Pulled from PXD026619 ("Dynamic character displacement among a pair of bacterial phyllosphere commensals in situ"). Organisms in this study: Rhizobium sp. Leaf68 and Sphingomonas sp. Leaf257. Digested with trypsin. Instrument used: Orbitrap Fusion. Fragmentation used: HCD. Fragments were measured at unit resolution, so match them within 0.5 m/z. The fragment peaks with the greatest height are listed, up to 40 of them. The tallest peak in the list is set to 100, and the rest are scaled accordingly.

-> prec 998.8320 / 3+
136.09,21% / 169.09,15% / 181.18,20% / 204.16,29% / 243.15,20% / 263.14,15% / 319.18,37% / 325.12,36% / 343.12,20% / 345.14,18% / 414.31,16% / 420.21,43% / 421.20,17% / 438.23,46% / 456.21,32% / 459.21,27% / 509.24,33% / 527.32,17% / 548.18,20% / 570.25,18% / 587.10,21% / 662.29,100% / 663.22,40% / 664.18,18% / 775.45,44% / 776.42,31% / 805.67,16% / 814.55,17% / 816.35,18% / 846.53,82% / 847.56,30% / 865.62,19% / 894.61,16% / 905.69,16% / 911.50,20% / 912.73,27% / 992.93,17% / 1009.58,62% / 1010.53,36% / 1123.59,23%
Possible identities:
#1 GSPTIANGNVYVLTQDNQLYAINQTDGK | high
Mods: none
Chemical formula: C129H204N36O46
Precursor mass error: +0.4 ppm
Share of listed intensity explained: 69%
Backbone bonds with an ion: 12 of 27
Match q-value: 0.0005
Neutral mass: 2993.474 Da
Residues whose order the peaks leave open: G1-T4, N7-D16, N17-L19, G27-K28
Explained peaks: Y immonium 136.09, y2 204.16, y3 319.18, b4-H2O 325.12, b4 343.12, y4 420.21, y4 13C 421.20, b5-H2O 438.23, b5 456.21, b6-H2O 509.24, b6 527.32, y5 548.18, y6 662.29, y6 13C 663.22, y7 775.45, b16^2+ 816.35, y8 846.53, y8 13C 847.56, b10 or y16^2+ 911.50, p-H2O^3+ 992.93, y9 1009.58, y9 13C 1010.53